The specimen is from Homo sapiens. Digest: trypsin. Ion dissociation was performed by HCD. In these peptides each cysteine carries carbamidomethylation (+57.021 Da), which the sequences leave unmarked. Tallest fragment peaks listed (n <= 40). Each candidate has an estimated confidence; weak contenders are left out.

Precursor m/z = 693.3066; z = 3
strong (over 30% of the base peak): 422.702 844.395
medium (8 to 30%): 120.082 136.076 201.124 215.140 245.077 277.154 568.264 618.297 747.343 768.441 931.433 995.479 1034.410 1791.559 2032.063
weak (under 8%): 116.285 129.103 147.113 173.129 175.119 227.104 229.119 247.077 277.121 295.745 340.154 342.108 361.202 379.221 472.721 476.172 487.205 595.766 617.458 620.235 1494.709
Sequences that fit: {"ELDEVDMSDLSPEEQWR": "99%"}
Modifications: none | Elemental formula: C87H132N22O35S | Theoretical neutral mass: 2076.8946 Da | Share of listed intensity explained: 67% | Taxon: Homo sapiens | Neutral mass: 2076.898 Da | Residues whose order the peaks leave open: E1-E4, V5-D9, E14-Q15
Interpreted peaks: y1 at 175.119; y2 at 361.202; y4 at 618.297; y5 at 747.343; y6 at 844.395; y6^2+ at 422.702; y7 at 931.433; b4 at 487.205; b9 at 1034.410; b3-18 at 340.154; b5-18 at 568.264; a2 at 215.140; int. LS-28 at 173.129; int. LS at 201.124; int. PE at 227.104; int. LD at 229.119; int. DE at 245.077; int. DM at 247.077